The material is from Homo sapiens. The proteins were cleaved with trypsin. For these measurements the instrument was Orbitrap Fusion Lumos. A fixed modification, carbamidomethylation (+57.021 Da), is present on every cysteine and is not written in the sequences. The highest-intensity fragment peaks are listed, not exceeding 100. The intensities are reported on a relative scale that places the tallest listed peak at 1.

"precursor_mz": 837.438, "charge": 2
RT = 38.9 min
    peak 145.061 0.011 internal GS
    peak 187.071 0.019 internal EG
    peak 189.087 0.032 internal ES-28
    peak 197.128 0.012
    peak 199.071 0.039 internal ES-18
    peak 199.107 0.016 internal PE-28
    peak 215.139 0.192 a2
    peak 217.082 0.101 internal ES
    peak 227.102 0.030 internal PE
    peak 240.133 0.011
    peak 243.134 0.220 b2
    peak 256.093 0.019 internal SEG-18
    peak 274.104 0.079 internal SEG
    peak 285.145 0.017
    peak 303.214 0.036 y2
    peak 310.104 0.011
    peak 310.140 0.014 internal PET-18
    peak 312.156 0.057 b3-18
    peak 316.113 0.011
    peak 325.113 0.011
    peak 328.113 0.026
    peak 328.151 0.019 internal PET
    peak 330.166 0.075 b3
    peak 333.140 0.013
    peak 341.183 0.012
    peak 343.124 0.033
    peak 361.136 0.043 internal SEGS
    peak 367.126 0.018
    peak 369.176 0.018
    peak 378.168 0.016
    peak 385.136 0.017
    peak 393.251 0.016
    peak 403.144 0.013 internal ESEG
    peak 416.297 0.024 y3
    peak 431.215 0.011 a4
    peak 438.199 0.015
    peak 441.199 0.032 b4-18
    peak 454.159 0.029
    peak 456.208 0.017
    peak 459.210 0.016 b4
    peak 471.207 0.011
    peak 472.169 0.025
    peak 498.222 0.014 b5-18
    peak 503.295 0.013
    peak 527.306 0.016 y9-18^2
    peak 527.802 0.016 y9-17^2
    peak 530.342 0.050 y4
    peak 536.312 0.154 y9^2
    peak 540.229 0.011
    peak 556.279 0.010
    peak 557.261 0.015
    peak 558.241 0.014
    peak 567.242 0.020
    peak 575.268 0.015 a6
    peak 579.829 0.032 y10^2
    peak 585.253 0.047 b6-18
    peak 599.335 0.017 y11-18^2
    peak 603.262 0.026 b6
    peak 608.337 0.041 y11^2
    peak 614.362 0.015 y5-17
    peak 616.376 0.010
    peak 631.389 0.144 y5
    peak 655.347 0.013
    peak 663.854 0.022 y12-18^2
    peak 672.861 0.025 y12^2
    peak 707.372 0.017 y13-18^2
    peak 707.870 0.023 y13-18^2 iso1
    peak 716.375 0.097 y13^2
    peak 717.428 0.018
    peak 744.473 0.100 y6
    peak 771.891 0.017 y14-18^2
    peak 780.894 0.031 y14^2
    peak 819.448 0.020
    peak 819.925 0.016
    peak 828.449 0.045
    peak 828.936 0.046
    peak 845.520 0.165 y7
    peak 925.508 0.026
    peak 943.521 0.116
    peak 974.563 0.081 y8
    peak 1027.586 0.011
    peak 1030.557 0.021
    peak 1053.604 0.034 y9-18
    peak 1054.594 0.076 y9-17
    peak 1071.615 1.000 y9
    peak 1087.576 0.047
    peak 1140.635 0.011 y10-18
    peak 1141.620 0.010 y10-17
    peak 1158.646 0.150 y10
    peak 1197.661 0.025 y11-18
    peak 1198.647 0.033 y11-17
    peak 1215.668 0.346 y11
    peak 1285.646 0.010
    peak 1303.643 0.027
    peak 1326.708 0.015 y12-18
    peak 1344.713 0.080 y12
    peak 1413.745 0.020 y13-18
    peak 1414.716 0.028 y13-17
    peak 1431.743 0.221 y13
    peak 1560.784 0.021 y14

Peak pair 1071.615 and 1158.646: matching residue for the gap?
Measured gap 87.031 versus residue mass 87.032: a match to serine (S).

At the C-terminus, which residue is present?
Lysine, written K.

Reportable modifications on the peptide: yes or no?
Modifications to report: none.

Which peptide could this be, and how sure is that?
LESEGSPETLTNLRK 0.99

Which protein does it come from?
Very-long-chain (3R)-3-hydroxyacyl-CoA dehydratase 3 (HACD3, Q9P035), residues 133 to 147.